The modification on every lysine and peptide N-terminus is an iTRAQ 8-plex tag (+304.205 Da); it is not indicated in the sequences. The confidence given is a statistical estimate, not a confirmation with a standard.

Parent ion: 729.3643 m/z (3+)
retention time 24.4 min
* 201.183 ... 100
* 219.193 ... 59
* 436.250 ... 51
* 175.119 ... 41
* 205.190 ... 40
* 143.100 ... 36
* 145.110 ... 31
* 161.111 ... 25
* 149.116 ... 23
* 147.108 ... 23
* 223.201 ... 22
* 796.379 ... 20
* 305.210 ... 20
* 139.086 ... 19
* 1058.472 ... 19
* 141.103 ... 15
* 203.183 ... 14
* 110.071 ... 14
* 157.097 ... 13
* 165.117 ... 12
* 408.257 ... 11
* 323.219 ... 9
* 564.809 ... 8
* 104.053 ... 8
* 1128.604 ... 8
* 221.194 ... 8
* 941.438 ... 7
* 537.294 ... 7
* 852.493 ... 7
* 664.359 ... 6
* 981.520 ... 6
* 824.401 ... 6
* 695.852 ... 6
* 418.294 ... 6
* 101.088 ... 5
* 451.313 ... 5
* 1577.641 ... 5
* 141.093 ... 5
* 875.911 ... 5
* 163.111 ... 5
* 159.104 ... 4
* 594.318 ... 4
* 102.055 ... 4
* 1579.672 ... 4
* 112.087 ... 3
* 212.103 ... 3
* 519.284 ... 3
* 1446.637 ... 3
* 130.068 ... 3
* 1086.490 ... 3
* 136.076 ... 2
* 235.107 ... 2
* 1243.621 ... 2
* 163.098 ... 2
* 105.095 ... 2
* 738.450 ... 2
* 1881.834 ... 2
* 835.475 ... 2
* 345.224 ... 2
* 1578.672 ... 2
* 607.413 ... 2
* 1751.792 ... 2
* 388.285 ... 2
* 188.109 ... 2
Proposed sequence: MTGSDFDFENMKR (confidence 0.99)
Precursor error: -2.1 ppm
Matched intensity: 31%
Backbone bonds with an ion: 11 of 12
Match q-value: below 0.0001
What each peak is:
- immonium E, 102.055
- immonium M, 104.053
- immonium R-NH3, 112.087
- y1, 175.119
- tag ion, 305.210
- a1, 408.257
- b1, 436.250
- b2-H2O, 519.284
- b2, 537.294
- y6^2, 564.809
- b3, 594.318
- y2, 607.413
- y8^2, 695.852
- y3, 738.450
- b5, 796.379
- y4-NH3, 835.475
- y4, 852.493
- y12^2, 875.911
- y5, 981.520
- b7, 1058.472
- y6, 1128.604
- y7, 1243.621
- b11, 1579.672

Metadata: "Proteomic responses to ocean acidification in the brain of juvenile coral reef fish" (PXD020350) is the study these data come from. The sample was prepared from Acanthochromis polyacanthus. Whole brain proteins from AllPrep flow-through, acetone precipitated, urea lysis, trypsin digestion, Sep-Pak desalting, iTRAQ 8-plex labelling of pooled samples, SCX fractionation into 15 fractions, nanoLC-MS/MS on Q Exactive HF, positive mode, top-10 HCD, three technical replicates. Sample details: material: whole brain; time: juvenile, 5 weeks old; extract: protein, tryptic peptides, SCX fractionated; mixed channels: control and elevated CO2 (short-term, long-term, inter-generational) for sensitive and tolerant parental phenotypes. Protein digestion was performed with trypsin. The measurements were made on Q Exactive HF.